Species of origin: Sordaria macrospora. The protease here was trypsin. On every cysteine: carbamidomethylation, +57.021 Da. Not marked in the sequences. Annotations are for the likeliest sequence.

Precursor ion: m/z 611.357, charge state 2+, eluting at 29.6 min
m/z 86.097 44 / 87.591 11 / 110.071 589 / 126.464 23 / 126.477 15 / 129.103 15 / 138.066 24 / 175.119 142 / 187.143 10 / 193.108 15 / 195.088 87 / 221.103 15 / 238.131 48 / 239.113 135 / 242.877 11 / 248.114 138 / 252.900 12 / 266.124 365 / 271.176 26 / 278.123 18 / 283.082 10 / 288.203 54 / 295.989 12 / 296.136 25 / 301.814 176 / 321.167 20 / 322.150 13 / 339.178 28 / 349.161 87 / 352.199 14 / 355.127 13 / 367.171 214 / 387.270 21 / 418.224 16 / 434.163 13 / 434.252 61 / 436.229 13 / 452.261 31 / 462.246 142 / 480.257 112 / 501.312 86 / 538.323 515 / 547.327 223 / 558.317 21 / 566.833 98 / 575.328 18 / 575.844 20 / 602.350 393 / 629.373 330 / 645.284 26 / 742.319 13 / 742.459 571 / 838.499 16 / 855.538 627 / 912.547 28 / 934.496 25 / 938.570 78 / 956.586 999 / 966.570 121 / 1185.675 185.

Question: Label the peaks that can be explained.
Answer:
imm L/I	86.097
imm H	110.071
y1	175.119
int(GH)	195.088
int(HT-H2O)	221.103
a3	238.131
int(HT)	239.113
b3-H2O	248.114
b3	266.124
y2-NH3	271.176
int(GHT-H2O)	278.123
y2	288.203
int(GHT)	296.136
a4	339.178
b4-H2O	349.161
b7-H2O++	352.199
b4	367.171
y3	387.270
b8++	418.224
a5	452.261
b5-H2O	462.246
b5	480.257
y4	501.312
y9-H2O++	538.323
y9++	547.327
y10-H2O++	566.833
b6-H2O	575.328
y10++	575.844
precursor-H2O++	602.350
y5	629.373
y6	742.459
y7	855.538
y8-H2O	938.570
y8	956.586

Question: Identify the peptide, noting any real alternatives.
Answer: {"AGHTLIQNVIR": "99%"}

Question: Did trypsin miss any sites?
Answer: Zero missed sites.

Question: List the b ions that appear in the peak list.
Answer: b3, b4, b5 and b8.

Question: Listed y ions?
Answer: y1, y2, y3, y4, y5, y6, y7, y8, y9 and y10.

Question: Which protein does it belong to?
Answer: Uncharacterized protein (SMACR_02933, A0A8S8ZYJ9), residues 185 to 195.